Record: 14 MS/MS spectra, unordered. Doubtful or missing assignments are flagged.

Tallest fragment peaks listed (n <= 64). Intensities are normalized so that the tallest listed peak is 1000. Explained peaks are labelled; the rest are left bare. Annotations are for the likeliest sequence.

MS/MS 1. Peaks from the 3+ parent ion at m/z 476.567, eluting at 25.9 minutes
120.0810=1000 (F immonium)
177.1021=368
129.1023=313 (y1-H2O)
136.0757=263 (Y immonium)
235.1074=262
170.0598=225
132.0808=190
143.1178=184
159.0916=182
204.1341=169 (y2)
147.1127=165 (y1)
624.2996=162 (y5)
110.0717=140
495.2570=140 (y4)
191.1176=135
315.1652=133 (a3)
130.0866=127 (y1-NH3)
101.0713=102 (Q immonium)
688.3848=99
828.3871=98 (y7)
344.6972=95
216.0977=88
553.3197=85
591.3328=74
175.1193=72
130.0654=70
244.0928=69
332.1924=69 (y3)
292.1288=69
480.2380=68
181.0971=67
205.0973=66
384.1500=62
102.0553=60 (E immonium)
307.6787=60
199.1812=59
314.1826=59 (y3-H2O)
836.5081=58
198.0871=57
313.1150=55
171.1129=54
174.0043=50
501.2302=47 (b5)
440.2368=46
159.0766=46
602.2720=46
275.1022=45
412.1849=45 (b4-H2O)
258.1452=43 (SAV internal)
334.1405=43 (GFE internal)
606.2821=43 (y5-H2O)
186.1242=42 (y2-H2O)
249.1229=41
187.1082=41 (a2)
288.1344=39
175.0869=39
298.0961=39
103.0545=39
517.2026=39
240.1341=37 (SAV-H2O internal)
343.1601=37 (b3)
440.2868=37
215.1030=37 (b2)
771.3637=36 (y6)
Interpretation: VDQSAVGFEYQGK
Certainty: 99%
Formula: C63H94N16O22 | Intensity explained: 48% | Source protein: Src substrate cortactin (CTTN, Q14247) | Residues the ladder does not order: V1-D2, S4-A5

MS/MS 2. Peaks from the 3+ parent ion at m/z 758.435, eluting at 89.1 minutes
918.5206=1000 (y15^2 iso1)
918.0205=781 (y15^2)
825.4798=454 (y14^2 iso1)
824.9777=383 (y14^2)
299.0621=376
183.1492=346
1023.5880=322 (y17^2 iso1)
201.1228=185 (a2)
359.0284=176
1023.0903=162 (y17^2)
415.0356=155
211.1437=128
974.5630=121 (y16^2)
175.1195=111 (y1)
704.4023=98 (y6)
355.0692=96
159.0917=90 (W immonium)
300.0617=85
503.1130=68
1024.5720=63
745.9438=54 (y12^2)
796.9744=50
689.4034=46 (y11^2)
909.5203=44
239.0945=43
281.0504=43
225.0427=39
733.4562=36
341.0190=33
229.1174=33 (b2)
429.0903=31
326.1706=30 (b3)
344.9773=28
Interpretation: DIPIWGTLIQYIRPVFVSR
Certainty: 90%
Formula: C109H169N27O26 | Intensity explained: 68% | Source protein: Lysophosphatidylcholine acyltransferase 1 (LPCAT1, Q8NF37) | Residues the ladder does not order: D1-I2, G6-T7, I9-R13, P14-S18

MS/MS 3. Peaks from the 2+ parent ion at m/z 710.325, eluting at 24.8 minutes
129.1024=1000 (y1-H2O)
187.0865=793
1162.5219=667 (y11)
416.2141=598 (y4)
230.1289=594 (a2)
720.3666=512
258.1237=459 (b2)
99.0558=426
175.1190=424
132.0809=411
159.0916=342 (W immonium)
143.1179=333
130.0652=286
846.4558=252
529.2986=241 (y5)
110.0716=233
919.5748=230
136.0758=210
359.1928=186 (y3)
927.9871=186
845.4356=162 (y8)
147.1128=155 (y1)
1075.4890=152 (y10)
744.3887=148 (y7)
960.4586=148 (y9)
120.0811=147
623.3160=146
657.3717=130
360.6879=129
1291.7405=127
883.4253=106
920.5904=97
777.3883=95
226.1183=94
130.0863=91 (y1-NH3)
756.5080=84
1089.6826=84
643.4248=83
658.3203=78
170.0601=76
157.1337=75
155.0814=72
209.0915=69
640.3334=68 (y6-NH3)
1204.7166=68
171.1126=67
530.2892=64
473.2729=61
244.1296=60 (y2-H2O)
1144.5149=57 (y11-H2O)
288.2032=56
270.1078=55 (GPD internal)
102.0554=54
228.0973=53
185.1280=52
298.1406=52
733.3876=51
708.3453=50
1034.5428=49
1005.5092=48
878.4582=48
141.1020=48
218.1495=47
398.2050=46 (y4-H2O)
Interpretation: AWSDDTSQLGPDK
Certainty: 99%
Formula: C60H90N16O24 | Intensity explained: 43% | Source protein: General transcription factor IIH subunit 4 (GTF2H4, Q92759) | Residues the ladder does not order: A1-W2, S7-Q8, P11-D12

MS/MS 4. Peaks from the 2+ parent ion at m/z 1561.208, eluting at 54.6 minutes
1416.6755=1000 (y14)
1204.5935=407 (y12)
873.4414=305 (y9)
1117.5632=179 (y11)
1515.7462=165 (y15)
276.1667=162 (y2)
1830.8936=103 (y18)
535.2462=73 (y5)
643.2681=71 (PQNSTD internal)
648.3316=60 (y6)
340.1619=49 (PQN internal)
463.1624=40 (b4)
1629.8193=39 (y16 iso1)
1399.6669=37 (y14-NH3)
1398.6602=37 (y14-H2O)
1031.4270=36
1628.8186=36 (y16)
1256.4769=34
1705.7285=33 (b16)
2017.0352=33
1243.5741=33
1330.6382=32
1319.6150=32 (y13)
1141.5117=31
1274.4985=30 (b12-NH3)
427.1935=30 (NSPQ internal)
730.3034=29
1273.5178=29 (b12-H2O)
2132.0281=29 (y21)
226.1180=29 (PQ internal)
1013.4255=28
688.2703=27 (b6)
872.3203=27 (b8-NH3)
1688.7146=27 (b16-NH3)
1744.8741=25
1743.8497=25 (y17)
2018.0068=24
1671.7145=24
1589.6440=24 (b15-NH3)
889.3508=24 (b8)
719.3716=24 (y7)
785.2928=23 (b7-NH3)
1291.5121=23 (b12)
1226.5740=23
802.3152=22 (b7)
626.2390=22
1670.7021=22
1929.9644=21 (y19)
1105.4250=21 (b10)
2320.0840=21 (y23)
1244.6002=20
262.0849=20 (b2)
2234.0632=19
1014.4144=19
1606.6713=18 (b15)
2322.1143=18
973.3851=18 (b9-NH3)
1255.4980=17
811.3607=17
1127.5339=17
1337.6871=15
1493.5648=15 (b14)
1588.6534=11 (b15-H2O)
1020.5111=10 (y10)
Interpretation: TC[Carbamidomethyl]NSPQNSTDSVSDIVPDSPFPGALGSDTR
Certainty: 99%
Formula: C128H201N37O52S | Intensity explained: 86% | Source protein: Ubiquitin carboxyl-terminal hydrolase 10 (USP10, Q14694) | Residues the ladder does not order: T1-C2, N3-S4, P5-Q6, P22-G23, G26-D28, T29-R30

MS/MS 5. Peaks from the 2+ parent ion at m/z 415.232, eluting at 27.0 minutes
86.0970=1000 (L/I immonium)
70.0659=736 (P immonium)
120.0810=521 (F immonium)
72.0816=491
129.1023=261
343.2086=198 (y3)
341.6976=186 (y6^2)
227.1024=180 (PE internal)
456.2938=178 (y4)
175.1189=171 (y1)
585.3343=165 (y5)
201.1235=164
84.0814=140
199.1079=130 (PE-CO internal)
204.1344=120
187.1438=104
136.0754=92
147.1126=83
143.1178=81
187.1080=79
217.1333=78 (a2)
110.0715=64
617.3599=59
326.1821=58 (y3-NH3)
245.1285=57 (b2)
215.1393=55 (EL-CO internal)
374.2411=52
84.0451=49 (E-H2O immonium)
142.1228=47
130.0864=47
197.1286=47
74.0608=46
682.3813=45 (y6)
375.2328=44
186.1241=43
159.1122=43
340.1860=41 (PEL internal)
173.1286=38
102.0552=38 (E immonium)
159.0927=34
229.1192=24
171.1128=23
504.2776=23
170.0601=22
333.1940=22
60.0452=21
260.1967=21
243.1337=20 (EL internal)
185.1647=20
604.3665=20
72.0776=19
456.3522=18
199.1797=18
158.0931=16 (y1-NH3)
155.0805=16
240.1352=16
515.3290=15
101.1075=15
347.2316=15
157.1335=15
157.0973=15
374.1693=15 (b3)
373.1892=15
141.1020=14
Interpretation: FPELPAR
Certainty: 99%
Formula: C39H60N10O10 | Intensity explained: 61% | Source protein: Chromosome transmission fidelity protein 18 homolog (CHTF18, Q8WVB6) | Residues the ladder does not order: P5-A6

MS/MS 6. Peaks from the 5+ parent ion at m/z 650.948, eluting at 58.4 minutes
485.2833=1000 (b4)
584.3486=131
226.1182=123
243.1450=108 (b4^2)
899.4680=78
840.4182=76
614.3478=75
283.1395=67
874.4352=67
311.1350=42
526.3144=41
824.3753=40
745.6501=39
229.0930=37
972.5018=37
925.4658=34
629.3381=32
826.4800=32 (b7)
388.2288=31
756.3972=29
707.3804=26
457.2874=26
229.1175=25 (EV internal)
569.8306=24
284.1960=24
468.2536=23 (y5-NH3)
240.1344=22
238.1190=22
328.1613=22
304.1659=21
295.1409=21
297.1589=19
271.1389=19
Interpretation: KMKPEVLSHPERFSLIYSEHPFIVPGGR
Certainty: 55%
Lower-ranked matches: KMKPEVLSHPERFSLIYSEHPFIPVGGR (confidence 5%)

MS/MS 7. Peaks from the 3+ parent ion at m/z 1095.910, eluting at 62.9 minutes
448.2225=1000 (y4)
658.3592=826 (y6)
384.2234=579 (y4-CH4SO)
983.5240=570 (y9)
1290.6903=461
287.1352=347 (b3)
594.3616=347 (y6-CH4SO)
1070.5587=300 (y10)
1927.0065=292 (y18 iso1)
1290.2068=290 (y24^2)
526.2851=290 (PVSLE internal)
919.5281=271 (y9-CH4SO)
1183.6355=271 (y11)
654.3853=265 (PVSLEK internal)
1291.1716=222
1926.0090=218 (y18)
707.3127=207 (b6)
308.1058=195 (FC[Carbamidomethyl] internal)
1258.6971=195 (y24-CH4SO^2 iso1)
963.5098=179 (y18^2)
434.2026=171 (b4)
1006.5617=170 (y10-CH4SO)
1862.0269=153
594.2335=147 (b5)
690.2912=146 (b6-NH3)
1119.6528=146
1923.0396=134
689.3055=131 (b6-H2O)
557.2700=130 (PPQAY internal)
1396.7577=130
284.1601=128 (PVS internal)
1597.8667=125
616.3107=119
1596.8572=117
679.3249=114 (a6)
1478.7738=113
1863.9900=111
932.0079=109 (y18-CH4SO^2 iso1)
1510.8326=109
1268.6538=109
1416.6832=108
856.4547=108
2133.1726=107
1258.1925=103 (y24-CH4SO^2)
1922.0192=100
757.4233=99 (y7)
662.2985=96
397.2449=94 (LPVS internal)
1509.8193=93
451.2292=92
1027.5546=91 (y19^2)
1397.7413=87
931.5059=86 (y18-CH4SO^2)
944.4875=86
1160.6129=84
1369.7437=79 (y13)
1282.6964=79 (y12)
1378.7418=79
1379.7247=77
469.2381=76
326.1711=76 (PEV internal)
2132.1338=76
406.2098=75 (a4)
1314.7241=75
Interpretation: TGQFC[Carbamidomethyl]LPVSLEKPPQAYSVLSPEVPLPGM[Oxidation]K
Certainty: 90%
Formula: C149H237N35O44S2 | Intensity explained: 72% | Source protein: Dedicator of cytokinesis protein 7 (DOCK7, Q96N67) | Residues the ladder does not order: T1-Q3, P7-E11, P13-Y17, P22-E23, P25-L26, P27-K30

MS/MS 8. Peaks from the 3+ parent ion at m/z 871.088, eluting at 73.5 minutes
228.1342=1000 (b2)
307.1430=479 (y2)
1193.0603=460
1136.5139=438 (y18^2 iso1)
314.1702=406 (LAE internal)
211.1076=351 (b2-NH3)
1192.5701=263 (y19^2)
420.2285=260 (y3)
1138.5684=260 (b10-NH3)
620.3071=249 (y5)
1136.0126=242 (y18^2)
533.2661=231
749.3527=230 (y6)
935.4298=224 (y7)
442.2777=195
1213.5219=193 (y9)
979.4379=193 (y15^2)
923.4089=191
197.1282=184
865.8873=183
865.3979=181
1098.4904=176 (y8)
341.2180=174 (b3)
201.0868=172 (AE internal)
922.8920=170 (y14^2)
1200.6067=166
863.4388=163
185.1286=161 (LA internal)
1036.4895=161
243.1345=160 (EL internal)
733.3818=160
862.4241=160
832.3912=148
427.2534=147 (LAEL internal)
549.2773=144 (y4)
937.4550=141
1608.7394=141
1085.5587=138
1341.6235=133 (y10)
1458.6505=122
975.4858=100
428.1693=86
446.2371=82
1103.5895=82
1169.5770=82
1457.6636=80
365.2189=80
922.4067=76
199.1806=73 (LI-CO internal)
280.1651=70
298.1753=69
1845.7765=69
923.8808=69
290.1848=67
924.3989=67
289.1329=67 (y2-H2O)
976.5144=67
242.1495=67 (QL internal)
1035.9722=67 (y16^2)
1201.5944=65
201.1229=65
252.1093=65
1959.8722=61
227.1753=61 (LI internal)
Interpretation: VQLAELIDC[Carbamidomethyl]LDKDYWEAELC[Carbamidomethyl]K
Certainty: 99%
Formula: C115H179N27O38S2 | Intensity explained: 59% | Source protein: Nucleosome-remodeling factor subunit BPTF (BPTF, Q12830) | Residues the ladder does not order: V1-Q2, A4-E5, D8-D11, C20-K21

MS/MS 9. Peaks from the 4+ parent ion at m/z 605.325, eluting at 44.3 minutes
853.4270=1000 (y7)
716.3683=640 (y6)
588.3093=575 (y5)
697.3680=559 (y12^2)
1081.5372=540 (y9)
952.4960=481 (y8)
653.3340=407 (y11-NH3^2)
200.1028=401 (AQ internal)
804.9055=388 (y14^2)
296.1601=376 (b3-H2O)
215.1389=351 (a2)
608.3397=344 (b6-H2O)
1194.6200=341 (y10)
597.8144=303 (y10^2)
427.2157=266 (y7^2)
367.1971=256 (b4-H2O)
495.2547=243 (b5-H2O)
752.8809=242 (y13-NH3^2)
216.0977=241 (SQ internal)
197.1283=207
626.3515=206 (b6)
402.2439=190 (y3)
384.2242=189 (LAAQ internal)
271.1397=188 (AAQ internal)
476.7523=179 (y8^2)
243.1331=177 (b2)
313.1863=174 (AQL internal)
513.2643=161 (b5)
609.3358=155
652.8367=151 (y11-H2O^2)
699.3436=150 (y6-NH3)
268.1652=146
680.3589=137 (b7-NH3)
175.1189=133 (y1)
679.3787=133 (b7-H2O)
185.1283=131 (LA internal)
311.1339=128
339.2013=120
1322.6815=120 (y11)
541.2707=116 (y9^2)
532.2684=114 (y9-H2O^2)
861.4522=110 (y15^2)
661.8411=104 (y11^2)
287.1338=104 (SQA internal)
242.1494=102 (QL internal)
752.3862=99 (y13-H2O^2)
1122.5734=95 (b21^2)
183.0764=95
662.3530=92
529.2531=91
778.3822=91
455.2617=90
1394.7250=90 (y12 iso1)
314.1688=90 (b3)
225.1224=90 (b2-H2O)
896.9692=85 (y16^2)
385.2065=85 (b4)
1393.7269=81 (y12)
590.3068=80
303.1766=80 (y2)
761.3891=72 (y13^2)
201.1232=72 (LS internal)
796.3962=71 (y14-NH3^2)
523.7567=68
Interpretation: ELAAQLALSQAQLEVHQGEVQR
Certainty: 99%
Formula: C103H172N32O35 | Intensity explained: 90% | Source protein: FYVE and coiled-coil domain-containing protein 1 (FYCO1, Q9BQS8) | Residues the ladder does not order: E1-L2, G18-E19

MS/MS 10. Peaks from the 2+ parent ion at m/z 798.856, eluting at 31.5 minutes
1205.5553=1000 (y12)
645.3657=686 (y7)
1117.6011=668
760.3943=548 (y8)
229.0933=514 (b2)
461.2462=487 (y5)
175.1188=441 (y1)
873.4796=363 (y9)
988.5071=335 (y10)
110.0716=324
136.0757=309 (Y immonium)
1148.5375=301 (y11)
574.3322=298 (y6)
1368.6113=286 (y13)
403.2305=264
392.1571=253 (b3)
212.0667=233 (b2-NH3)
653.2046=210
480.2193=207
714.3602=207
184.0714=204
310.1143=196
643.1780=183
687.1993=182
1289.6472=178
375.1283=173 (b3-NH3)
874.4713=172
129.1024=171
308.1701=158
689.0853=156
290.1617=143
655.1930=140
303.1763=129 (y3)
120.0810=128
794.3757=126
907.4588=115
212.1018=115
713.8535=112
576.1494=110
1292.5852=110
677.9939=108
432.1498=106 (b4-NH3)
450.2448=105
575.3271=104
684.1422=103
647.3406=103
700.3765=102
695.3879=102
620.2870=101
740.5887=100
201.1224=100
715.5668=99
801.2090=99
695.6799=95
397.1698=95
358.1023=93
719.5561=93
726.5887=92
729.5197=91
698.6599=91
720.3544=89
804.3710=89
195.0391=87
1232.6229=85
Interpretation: NNYGC[Carbamidomethyl]DLDALGTGAR
Certainty: 99%
Formula: C64H101N21O25S | Intensity explained: 49% | Source protein: Neuralized-like protein 4 (NEURL4, Q96JN8) | Residues the ladder does not order: G11-T12, G13-A14

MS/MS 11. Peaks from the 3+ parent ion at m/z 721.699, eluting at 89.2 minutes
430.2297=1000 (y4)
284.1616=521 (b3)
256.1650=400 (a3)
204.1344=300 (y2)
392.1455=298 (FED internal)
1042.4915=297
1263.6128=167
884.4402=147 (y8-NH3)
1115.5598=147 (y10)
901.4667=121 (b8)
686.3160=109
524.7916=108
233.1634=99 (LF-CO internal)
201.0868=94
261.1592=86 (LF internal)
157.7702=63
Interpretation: [Acetyl]-AGILFEDIFDVKDIDPEGK
Certainty: 90%
Formula: C99H151N21O33 | Intensity explained: 79% | Source protein: DNA-directed RNA polymerases I, II, and III subunit RPABC3 (POLR2H, P52434) | Residues the ladder does not order: A1-I3, L4-I8, D10-D15, P16-E17, G18-K19

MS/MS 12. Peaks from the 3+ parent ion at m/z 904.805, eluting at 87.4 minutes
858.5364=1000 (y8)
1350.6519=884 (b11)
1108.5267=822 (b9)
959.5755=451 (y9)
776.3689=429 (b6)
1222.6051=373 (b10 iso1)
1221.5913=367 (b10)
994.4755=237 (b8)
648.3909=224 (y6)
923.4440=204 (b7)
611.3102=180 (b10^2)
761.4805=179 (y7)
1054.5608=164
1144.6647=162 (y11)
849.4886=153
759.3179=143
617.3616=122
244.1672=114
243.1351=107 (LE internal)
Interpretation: [Gln->pyro-Glu]-QILDWHFANLEFANATPLSTLSLK
Certainty: 90%
Formula: C127H190N30O36 | Intensity explained: 89% | Source protein: Lysine-specific histone demethylase 1A (KDM1A, O60341) | Residues the ladder does not order: Q1-H6, F12-A13, N14-A15, S19-K24

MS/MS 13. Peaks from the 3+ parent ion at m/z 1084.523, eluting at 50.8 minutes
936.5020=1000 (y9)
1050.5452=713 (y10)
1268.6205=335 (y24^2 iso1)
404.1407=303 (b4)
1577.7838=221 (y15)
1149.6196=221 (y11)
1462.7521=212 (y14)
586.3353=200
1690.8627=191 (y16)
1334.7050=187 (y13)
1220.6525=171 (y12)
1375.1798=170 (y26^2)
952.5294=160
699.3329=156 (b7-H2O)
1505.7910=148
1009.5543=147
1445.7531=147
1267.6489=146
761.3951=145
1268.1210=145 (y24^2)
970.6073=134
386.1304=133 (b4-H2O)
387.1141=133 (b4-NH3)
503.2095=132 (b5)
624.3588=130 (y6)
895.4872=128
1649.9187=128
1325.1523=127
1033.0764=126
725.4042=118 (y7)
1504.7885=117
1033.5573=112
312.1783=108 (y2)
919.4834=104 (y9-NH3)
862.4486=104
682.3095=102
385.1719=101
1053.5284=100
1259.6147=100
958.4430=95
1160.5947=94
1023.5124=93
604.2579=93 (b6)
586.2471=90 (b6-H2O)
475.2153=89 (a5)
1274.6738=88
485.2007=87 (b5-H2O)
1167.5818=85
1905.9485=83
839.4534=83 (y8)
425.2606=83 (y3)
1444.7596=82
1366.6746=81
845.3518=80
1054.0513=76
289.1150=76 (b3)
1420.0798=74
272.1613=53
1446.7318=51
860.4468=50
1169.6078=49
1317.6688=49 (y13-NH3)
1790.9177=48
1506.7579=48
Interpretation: SNSDVTISDIDAEDVLDQNAVNPNTGAALHR
Certainty: 99%
Formula: C133H215N41O54 | Intensity explained: 60% | Source protein: Signal-induced proliferation-associated 1-like protein 2 (SIPA1L2, Q9P2F8) | Residues the ladder does not order: S1-S3, S8-V15, G26-A28, H30-R31

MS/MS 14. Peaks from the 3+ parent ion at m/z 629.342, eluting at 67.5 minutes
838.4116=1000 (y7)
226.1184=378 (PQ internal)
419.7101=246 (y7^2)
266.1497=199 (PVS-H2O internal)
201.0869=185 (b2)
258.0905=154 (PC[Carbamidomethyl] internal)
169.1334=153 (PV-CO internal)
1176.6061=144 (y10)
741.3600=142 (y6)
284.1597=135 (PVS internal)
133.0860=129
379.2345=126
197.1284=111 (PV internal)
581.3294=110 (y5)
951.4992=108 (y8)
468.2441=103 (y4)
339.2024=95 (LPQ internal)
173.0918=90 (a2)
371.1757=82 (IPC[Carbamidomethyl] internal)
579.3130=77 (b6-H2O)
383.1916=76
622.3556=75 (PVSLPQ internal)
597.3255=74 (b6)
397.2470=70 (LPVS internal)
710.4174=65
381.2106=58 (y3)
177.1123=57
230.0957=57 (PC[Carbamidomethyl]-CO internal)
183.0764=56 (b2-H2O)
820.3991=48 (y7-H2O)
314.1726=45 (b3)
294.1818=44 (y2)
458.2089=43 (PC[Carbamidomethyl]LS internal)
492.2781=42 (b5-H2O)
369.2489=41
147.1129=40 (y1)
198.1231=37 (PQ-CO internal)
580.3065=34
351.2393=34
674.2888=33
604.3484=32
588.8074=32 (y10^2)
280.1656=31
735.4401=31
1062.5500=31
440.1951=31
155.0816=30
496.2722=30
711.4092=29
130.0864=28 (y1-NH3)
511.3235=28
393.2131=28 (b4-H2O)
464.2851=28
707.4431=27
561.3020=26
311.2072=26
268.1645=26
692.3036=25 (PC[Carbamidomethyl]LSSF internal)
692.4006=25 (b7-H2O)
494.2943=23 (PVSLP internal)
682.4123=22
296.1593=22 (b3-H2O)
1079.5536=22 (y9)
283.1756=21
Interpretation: EALPVSLPQIPC[Carbamidomethyl]LSSFK
Certainty: 99%
Formula: C86H140N20O25S | Intensity explained: 81% | Source protein: Probable ATP-dependent RNA helicase DDX20 (DDX20, Q9UHI6) | Residues the ladder does not order: E1-A2, P4-S6

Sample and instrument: organism=Homo sapiens. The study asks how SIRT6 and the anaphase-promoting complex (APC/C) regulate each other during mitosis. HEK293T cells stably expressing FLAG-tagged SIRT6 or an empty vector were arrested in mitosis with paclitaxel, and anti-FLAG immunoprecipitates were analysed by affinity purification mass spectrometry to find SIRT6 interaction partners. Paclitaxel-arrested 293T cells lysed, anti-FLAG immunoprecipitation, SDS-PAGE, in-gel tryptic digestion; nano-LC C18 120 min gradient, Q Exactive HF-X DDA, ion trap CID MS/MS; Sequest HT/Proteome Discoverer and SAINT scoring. Sample conditions: strain: HEK293T; material: cells; treatment: paclitaxel (mitotic arrest); time: mitosis; medium: DMEM with 10% fetal bovine serum; extract: anti-FLAG immunoprecipitation, in-gel digest. The protease used was trypsin. Ion dissociation was performed by HCD.